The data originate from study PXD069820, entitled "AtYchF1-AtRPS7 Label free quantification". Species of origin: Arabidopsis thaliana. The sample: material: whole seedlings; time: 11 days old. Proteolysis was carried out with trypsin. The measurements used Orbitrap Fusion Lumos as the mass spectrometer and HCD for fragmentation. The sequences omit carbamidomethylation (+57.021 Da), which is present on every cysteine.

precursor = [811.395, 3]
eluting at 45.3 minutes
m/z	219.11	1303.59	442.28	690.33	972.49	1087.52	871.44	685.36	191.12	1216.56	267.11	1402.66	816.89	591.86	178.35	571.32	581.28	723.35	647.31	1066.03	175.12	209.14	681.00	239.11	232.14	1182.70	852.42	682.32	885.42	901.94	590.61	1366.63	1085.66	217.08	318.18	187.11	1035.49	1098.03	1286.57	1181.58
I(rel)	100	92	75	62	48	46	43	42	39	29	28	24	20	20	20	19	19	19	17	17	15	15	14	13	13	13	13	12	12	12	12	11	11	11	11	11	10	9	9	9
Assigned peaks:
- b2, 267.11
- b16²⁺, 816.89
- b6, 581.28
- a2, 239.11
- b9, 852.42
- b7, 682.32
- b17²⁺, 885.42
- y12, 1366.63
- b12, 1181.58
Leading candidate: HEGSVATIGITDHAQDHLGEVVF 85%
Calculated monoisotopic mass: 2431.1768 Da; Intensity explained: 14%; Cleavages seen: 8 of 22; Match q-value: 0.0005; Precursor neutral mass: 2431.163 Da; Order not shown by the fragments: H1-E2, G3-A6, I8-G9, I10-T11, H13-D16, L18-F23